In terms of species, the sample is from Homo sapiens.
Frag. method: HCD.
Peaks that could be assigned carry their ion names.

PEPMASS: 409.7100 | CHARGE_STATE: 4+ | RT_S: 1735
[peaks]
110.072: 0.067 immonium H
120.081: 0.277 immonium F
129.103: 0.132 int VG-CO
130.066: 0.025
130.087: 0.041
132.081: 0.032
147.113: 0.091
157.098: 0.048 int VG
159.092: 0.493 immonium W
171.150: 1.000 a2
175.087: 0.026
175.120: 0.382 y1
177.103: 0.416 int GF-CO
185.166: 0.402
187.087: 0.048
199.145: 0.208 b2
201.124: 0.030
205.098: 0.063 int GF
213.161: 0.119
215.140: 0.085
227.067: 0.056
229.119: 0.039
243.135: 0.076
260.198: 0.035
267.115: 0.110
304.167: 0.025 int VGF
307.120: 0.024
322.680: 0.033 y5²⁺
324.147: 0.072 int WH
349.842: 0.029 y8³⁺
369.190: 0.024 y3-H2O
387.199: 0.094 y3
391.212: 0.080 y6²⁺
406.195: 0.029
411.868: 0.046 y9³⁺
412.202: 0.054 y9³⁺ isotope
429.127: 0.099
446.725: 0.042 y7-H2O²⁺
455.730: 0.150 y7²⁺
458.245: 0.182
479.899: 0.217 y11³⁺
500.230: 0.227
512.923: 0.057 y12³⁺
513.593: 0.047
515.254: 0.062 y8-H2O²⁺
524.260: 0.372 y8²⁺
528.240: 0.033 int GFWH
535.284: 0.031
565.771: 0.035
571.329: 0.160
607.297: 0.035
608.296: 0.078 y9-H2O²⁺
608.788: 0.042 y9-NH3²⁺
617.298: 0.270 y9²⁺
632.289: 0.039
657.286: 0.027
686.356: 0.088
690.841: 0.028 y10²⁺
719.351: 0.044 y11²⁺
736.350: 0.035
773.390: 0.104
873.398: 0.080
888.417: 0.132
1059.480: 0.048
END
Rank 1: VVGFWHEHTRPDR
Assignment confidence: 0.99
Chemical formula: C74H106N24O19
Calculated mass: 1634.8066 Da
Precursor error: +2.6 ppm
Explained intensity: 65%
Measured neutral mass: 1634.811 Da
Stretches of unproven order: T9-R10, P11-D12